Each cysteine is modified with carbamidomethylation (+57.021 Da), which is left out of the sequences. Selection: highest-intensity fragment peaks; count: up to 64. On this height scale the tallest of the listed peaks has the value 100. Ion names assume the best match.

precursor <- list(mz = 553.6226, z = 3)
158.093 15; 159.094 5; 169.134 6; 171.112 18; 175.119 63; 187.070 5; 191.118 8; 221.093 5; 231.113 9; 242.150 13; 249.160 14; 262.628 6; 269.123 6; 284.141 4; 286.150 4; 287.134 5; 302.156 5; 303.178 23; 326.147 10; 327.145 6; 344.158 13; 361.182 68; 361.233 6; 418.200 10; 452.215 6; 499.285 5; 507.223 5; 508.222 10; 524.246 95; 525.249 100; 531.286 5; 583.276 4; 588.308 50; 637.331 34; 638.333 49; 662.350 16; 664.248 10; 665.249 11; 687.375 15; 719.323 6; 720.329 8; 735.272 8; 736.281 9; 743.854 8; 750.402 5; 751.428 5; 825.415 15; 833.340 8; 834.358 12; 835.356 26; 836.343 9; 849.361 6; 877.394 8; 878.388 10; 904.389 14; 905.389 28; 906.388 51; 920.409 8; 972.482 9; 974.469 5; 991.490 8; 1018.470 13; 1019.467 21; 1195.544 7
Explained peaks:
- y1 +R, 175.119
- y3 +GA, 303.178
- y4 +D, 418.200
- y5 +I, 531.286
- y6 +G, 588.308
- y7 +V, 687.375
- y11²⁺, 637.331
- b5, 499.285
- b6 +Y, 662.350
- b7 +Y, 825.415
- b8 +F, 972.482
- y1-NH3, 158.093
- y3-NH3, 286.150
- int. GAL, 242.150
- y1-NH3 iso1, 159.094
Interpretation: KEGALYYFVGIDGAR
Assignment confidence: high
Molecular formula: C77H115N19O22
Monoisotopic mass: 1657.8464 Da
Intensity explained: 27%
Bond coverage: 10 of 14
Source protein: 3-hydroxyacyl-[acyl-carrier-protein] dehydratase FabZ (fabZ, Q1LNE7)
Precursor neutral mass: 1657.846 Da

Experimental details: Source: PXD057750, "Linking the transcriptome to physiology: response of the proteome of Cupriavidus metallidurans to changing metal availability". Sample organism: Cupriavidus metallidurans CH34. The sample: medium: Tris-buffered mineral salt medium with sodium gluconate. Peptides were produced with trypsin as the protease. Fragmentation: HCD; instrument: Orbitrap Exploris 480.